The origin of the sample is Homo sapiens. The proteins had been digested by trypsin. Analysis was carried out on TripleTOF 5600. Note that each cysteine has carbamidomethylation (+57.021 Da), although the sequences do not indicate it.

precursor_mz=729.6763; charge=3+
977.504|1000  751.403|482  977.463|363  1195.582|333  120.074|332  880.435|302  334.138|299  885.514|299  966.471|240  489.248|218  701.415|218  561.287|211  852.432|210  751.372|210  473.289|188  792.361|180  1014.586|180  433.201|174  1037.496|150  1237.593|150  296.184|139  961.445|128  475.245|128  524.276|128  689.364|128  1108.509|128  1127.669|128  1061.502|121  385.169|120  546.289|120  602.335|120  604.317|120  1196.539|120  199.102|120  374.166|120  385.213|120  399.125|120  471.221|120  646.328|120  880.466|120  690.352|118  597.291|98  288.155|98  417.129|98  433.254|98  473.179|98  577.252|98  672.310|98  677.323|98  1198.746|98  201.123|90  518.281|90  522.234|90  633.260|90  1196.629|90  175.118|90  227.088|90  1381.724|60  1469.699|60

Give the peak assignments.
175.118 y1 | 288.155 int. TVS | 334.138 b3 | 385.213 y3-NH3 | 433.201 b4 | 473.289 y4 | 489.248 y8++ | 546.289 b5 | 604.317 y5 | 677.323 b6 | 751.403 y6 | 792.361 b7 | 880.435 y7 | 977.504 y8 | 1061.502 b10-H2O | 1108.509 y9 | 1195.582 y10

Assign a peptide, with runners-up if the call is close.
{"ADFVLMDTVSMPEFMANLR": "99%"}

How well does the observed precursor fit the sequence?
The expected m/z is 729.6809, making the error -6.4 ppm.